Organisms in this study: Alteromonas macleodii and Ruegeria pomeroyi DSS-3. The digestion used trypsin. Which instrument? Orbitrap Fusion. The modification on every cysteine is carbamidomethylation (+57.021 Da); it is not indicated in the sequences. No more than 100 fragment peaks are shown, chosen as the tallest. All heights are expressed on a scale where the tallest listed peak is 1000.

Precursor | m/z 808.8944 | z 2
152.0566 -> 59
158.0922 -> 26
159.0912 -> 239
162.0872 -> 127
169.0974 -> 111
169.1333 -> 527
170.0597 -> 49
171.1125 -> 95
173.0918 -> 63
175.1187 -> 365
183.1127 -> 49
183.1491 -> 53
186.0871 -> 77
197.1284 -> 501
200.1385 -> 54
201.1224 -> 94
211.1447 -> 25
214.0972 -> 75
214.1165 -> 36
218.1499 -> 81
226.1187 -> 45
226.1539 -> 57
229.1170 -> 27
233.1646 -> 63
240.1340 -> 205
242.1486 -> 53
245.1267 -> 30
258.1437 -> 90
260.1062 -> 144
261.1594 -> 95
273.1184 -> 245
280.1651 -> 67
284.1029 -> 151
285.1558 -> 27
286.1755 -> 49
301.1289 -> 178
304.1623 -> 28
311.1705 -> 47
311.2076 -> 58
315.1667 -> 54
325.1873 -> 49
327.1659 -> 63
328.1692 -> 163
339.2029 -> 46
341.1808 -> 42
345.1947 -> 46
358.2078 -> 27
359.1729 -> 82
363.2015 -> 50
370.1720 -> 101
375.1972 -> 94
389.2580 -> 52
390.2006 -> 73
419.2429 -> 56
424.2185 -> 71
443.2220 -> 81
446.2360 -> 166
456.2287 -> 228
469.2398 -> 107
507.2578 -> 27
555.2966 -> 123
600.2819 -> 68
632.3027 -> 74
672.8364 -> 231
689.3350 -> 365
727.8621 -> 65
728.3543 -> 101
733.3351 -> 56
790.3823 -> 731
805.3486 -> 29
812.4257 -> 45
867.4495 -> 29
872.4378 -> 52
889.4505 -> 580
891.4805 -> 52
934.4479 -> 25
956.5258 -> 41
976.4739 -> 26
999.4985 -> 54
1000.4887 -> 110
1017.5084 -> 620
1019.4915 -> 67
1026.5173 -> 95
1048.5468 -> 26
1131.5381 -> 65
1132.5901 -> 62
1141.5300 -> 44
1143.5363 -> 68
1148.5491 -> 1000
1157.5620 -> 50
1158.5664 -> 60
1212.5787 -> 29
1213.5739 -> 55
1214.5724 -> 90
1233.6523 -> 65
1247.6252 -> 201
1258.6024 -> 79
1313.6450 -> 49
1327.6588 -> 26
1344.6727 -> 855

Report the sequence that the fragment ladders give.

The precursor, m/z 808.8944 with charge state 2+, has neutral mass 1615.774 Da.

The y ladder begins at 19.018 (water plus a proton) and is read from the C-terminus:
y1 175.1187: +156.1009 = R
y2 304.1623: +129.0436 = E
y3 375.1972: +71.0349 = A
y4 446.2360: +71.0388 = A
y6 689.3350: +243.0990 = a gap that could be D + Q, or E + N, or G + W
y7 790.3823: +101.0473 = T
y8 889.4505: +99.0682 = V
y9 1017.5084: +128.0579 = Q
y10 1148.5491: +131.0407 = M
y11 1247.6252: +99.0761 = V
y12 1344.6727: +97.0475 = P
Delta (MH+ - last y): 272.11 = an open gap

Reading from the N-terminal end, the b series starts at a proton (1.007):
b? 273.1184: +272.1111 = an open gap
b? 370.1720: +97.0536 = P
b? 469.2398: +99.0678 = V
b? 600.2819: +131.0421 = M

These singly charged ions give only part of the sequence: {272.1111}PVMQVT{243.0990}AAER.

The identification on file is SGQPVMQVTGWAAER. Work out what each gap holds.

272.1111: SGQ, 272.112 by calculation
243.0990: GW, 243.101 by calculation
Whole peptide: calculated 1615.778 Da, measured 1615.774.

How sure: 99%
Assignments:
158.0922: y1-NH3
159.0912: imm(W)
169.1333: internal PV-CO
175.1187: y1
183.1127: internal VT-H2O
186.0871: internal GQ
197.1284: internal PV
201.1224: internal VT
226.1187: internal QP
240.1340: internal VTG-H2O
245.1267: a3
258.1437: internal VTG
260.1062: internal MQ
273.1184: b3
304.1623: y2
325.1873: internal QPV
328.1692: internal PVM
359.1729: internal VMQ
370.1720: b4
375.1972: y3
446.2360: y4
456.2287: internal QPVM
469.2398: b5
555.2966: internal PVMQV
600.2819: b6
672.8364: y12^2+
689.3350: y6
727.8621: y13-H2O^2+
728.3543: y13-NH3^2+
790.3823: y7
889.4505: y8
999.4985: y9-H2O
1000.4887: y9-NH3
1017.5084: y9
1148.5491: y10
1247.6252: y11
1344.6727: y12